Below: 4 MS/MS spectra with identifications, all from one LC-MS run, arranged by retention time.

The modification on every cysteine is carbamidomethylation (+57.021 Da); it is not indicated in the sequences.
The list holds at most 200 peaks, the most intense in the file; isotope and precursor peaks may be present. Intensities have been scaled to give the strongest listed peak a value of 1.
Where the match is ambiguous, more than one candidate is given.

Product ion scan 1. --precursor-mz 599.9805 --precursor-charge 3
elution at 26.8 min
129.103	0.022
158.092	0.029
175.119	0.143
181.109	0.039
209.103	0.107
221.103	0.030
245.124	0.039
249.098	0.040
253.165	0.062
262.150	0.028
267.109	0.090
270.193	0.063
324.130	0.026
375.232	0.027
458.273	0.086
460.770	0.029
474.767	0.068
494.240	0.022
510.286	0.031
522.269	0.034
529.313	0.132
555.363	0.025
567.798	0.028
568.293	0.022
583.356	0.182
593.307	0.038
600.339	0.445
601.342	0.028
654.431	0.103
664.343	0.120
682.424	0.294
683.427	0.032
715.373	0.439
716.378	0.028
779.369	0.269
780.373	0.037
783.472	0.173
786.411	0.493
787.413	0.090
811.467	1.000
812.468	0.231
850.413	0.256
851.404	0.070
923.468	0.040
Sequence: LRELAVEHADAAM[Oxidation]LSR (confident, 99%)
Molecular formula: C75H128N24O25S | Mass error: -0.4 ppm | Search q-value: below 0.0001
Fragment matches: 158.09 is y1-NH3+, 175.12 is y1+, 181.11 is HA-CO internal, 209.10 is HA internal, 245.12 is y2-NH3+, 249.10 is EH-H2O internal, 253.17 is b2-NH3+, 262.15 is y2+, 267.11 is EH internal, 270.19 is b2+, 324.13 is HAD internal, 375.23 is y3+, 458.27 is y4-CH4SO+, 474.77 is b8++, 494.24 is y9++, 510.29 is b9++, 522.27 is y4+, 529.31 is y5-CH4SO+, 555.36 is a5+, 567.80 is b10++, 583.36 is b5+, 593.31 is y5+, 654.43 is a6+, 664.34 is y6+, 682.42 is b6+, 683.43 is b6+ 13C, 715.37 is y7-CH4SO+, 716.38 is y7-CH4SO+ 13C, 779.37 is y7+, 780.37 is y7+ 13C, 783.47 is a7+, 786.41 is y8-CH4SO+, 787.41 is y8-CH4SO+ 13C, 811.47 is b7+, 812.47 is b7+ 13C, 850.41 is y8+, 923.47 is y9-CH4SO+

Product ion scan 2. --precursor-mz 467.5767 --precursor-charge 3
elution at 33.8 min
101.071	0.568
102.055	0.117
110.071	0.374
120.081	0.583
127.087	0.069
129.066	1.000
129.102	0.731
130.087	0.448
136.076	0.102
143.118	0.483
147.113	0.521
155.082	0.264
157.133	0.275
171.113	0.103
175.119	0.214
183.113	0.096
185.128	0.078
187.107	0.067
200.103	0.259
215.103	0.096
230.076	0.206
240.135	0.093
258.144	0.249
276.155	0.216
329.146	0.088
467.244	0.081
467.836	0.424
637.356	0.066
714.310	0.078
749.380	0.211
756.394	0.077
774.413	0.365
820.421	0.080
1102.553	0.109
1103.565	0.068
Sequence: AGAVDNVHTFIEK (confident, 99%)
Molecular formula: C62H97N17O20 | Mass error: -0.9 ppm | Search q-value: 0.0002
Fragment matches: 101.07 is a2+, 102.06 is immonium E, 110.07 is immonium H, 120.08 is immonium F, 129.07 is b2+, 129.10 is y1-H2O+, 130.09 is y1-NH3+, 143.12 is AV-CO internal, 147.11 is y1+, 171.11 is AV internal, 187.11 is VD-CO internal, 200.10 is b3+, 215.10 is VD internal, 230.08 is DN internal, 258.14 is y2-H2O+, 276.16 is y2+, 329.15 is VDN internal, 637.36 is y5+, 774.41 is y6+, 1102.55 is y9+, 1103.57 is y9+ 13C

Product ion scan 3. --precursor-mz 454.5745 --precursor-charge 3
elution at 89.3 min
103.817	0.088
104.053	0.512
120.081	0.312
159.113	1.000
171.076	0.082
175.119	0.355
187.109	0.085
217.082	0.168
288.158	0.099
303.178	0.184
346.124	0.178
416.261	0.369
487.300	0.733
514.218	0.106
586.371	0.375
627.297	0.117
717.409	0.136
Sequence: SVTDEIMVALQR (confident, 99%)
Molecular formula: C57H100N16O20S | Mass error: -0.3 ppm | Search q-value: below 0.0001
Fragment matches: 104.05 is immonium M, 159.11 is a2+, 175.12 is y1+, 187.11 is b2+, 217.08 is TD internal, 288.16 is b3+, 303.18 is y2+, 346.12 is TDE internal, 416.26 is y3+, 487.30 is y4+, 514.22 is b5-H2O+, 586.37 is y5+, 627.30 is b6-H2O+, 717.41 is y6+

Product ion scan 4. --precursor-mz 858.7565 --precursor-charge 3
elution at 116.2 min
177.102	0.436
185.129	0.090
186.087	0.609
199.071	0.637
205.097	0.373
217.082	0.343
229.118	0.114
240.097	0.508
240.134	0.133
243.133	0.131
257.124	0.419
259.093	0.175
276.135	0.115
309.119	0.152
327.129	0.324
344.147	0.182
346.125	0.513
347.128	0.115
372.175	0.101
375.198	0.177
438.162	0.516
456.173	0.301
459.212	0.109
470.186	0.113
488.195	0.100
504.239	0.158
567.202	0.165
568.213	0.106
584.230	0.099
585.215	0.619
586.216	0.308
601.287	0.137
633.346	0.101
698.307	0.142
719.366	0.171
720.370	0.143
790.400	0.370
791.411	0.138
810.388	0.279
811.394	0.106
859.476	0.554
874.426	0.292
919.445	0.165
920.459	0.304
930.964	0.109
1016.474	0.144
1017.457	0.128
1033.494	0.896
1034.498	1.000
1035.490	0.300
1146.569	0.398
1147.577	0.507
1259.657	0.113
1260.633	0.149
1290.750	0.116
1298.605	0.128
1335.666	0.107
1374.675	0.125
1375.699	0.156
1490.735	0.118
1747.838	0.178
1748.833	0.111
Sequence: QGASEELIGSLDDLINEASKEAER (fairly confident, 90%)
Molecular formula: C106H176N30O44 | Mass error: +0.8 ppm | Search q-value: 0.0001
Fragment matches: 186.09 is b2+, 199.07 is SE-H2O internal, 217.08 is SE internal, 229.12 is LD internal, 240.10 is b3-NH3+, 243.13 is EL internal, 257.12 is b3+, 259.09 is EE internal, 327.13 is b4-NH3+, 344.15 is LDD internal, 346.13 is SEE internal, 347.13 is SEE internal 13C, 372.18 is EEL internal, 375.20 is y3+, 456.17 is b5-NH3+, 504.24 is y4+, 584.23 is b6-H2O+, 585.22 is b6-NH3+, 586.22 is b6-NH3+ 13C, 719.37 is y6+, 720.37 is y6+ 13C, 790.40 is y7+, 791.41 is y7+ 13C, 810.39 is b8-H2O+, 811.39 is b8-H2O+ 13C, 919.45 is y8+, 1016.47 is y9-NH3+, 1033.49 is y9+, 1034.50 is y9+ 13C, 1146.57 is y10+, 1147.58 is y10+ 13C, 1259.66 is y11+, 1374.68 is y12+

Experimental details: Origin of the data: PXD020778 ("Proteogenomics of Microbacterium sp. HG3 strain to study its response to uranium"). The sample was prepared from Microbacterium sp. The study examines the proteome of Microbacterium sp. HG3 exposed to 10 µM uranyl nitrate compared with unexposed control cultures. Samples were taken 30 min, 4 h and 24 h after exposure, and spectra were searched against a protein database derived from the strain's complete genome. Proteins were digested with trypsin. Analysis was carried out on Q Exactive HF.